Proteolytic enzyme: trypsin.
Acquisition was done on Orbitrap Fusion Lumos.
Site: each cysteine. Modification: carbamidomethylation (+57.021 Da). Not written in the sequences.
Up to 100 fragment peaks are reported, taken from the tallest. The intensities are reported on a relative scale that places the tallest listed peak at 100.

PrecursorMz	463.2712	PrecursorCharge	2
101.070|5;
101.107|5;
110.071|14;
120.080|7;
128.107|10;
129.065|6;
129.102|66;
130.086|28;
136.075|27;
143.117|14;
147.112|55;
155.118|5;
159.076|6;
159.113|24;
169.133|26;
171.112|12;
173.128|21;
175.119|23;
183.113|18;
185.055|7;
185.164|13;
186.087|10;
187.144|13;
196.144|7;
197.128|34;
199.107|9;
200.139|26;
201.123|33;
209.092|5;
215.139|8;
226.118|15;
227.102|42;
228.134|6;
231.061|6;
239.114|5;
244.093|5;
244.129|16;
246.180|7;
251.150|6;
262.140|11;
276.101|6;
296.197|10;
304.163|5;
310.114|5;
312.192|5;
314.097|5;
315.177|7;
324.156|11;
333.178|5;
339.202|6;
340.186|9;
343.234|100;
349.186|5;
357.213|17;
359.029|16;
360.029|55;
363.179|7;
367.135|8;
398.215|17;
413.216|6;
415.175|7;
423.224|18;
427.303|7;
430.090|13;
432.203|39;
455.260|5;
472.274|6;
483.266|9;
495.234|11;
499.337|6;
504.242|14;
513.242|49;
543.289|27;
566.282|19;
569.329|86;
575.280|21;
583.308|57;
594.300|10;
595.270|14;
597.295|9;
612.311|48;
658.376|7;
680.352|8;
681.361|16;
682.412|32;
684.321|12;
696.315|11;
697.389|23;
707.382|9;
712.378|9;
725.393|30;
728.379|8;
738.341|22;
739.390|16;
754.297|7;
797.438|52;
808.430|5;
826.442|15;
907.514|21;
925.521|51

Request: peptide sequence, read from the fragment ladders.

The 2+ precursor ion, m/z 463.2712, has neutral mass 924.528 Da.

y ions read from the C-terminal end; the starting point is water plus a proton (19.018):
y1 147.112: +128.094 = K
y2 246.180: +99.068 = V
y3 343.234: +97.054 = P
y4 472.274: +129.040 = E
y5 569.329: +97.055 = P
y6 682.412: +113.083 = L/I
y7 797.438: +115.026 = D
How far from the last y ion to MH+? 128.10 = K

b ions read from the N-terminal end; the starting point is a proton (1.007):
b2 244.129: +243.122 = a mass that would fit D + K, or R + S
b3 357.213: +113.084 = L/I
b5 583.308: +226.095 = a mass that would fit E + P
b6 680.352: +97.044 = P
Beyond the last b ion, up to the whole peptide (MH+, less water): 227.17 = a mass that would fit K + V

The spectrum is assigned to KDIPEPVK, calculated mass 924.528 Da. These steps cannot tell L from I.

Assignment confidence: 99%
Ions assigned:
y1 +K	147.11
y2 +V	246.18
y3 +P	343.23
y4 +E	472.27
y5 +P	569.33
y6 +I	682.41
y7 +D	797.44
b2 +KD	244.13
b3 +I	357.21
b5 +PE	583.31
b6 +P	680.35
y1-H2O	129.10
y1-NH3	130.09
b2-H2O	226.12
b2-NH3	227.10
b3-H2O	339.20
b3-NH3	340.19
b5-NH3	566.28
a1	101.11
int. PEP	324.16
int. PEPV	423.22